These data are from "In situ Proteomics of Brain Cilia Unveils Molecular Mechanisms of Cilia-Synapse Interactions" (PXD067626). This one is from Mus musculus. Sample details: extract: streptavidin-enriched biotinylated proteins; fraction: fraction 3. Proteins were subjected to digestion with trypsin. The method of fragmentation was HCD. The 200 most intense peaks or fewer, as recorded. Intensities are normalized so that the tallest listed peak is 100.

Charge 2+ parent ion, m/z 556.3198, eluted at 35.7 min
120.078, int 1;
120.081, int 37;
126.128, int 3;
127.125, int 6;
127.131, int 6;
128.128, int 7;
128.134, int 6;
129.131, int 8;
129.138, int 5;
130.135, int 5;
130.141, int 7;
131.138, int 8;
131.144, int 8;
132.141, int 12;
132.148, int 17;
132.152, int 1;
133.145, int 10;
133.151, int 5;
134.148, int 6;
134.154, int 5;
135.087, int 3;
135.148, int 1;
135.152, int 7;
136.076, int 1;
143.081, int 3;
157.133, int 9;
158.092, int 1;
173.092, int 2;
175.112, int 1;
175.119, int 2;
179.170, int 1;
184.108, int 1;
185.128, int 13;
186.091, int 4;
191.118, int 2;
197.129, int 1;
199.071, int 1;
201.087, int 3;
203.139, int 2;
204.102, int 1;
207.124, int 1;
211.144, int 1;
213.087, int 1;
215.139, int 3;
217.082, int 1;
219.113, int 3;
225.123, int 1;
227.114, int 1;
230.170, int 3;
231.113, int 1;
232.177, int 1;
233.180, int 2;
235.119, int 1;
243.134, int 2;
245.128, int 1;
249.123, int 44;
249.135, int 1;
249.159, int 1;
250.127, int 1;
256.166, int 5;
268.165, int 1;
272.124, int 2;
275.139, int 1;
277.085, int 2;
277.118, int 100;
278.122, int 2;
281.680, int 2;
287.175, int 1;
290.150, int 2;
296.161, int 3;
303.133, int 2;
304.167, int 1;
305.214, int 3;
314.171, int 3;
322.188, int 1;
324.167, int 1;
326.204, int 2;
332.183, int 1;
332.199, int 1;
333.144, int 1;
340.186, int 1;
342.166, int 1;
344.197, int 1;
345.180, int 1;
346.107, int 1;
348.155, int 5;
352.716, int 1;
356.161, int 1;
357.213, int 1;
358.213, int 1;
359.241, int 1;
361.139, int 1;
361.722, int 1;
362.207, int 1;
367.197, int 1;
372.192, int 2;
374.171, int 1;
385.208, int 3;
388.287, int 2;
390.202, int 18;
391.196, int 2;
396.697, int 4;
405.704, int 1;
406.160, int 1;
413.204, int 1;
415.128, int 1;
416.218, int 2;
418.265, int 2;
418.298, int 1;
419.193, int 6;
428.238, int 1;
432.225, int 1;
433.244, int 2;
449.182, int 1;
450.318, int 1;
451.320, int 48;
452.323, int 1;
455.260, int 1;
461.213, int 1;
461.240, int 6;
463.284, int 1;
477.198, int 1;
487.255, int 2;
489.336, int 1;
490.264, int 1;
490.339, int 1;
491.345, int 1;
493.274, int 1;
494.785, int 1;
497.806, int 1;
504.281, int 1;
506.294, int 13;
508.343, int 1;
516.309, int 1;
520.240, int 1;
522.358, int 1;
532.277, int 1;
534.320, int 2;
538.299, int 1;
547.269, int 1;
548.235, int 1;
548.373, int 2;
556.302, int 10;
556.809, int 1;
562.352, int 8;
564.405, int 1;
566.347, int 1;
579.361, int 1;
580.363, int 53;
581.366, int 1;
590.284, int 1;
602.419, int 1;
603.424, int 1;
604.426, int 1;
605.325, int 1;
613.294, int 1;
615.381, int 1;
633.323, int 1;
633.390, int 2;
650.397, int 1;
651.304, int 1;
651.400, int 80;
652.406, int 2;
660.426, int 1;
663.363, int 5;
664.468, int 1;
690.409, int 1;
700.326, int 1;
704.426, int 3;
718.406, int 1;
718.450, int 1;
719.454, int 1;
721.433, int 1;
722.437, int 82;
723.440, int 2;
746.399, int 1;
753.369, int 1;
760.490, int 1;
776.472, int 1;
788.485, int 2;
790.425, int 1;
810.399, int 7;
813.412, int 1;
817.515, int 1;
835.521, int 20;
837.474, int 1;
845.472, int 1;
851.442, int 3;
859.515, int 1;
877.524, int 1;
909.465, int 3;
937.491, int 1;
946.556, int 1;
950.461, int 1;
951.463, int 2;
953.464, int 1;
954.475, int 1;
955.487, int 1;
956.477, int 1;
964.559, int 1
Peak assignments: 120.081 -> imm. F; 126.128 -> reporter ion; 127.125 -> reporter ion; 127.131 -> reporter ion; 128.128 -> reporter ion; 128.134 -> reporter ion; 129.131 -> reporter ion; 129.138 -> reporter ion; 130.135 -> reporter ion; 130.141 -> reporter ion; 131.138 -> reporter ion; 131.144 -> reporter ion; 132.141 -> reporter ion; 132.148 -> reporter ion; 132.152 -> reporter ion; 133.145 -> reporter ion; 133.151 -> reporter ion; 134.148 -> reporter ion; 134.154 -> reporter ion; 135.148 -> reporter ion; 135.152 -> reporter ion; 143.081 -> int. AA; 157.133 -> int. IA-CO; 173.092 -> int. AE-CO; 185.128 -> int. IA; 201.087 -> int. AE; 215.139 -> int. EI-CO; 225.123 -> int. EI-H2O; 243.134 -> int. EI; 249.123 -> a2; 250.127 -> a2 13C; 256.166 -> int. IAA; 272.124 -> int. AAE; 277.118 -> b2; 278.122 -> b2 13C; 296.161 -> int. EIA-H2O; 305.214 -> intact tag; 314.171 -> int. EIA; 352.716 -> y4-H2O^2; 361.722 -> y4^2; 362.207 -> a3; 372.192 -> b3-H2O; 385.208 -> int. EIAA; 390.202 -> b3; 418.265 -> y5^2; 433.244 -> a4; 451.320 -> y1; 452.323 -> y1 13C; 461.240 -> b4; 504.281 -> a5; 532.277 -> b5; 562.352 -> y2-H2O; 580.363 -> y2; 581.366 -> y2 13C; 633.390 -> y3-H2O; 651.400 -> y3; 652.406 -> y3 13C; 704.426 -> y4-H2O; 722.437 -> y4; 723.440 -> y4 13C; 817.515 -> y5-H2O; 835.521 -> y5; 946.556 -> y6-H2O; 964.559 -> y6
What it could be:
* FEIAAEK[TMTpro]: 98%
PTMs: a TMTpro tag on K7
Formula: C45[13C]7H83N9[15N]2O15
Mass error: +0.4 ppm
Explained intensity: 80%
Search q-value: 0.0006
From protein: Phytanoyl-CoA hydroxylase-interacting protein-like (Phyhipl, Q8BGT8)
Protein positions: 251-257
Stretches of unproven order: none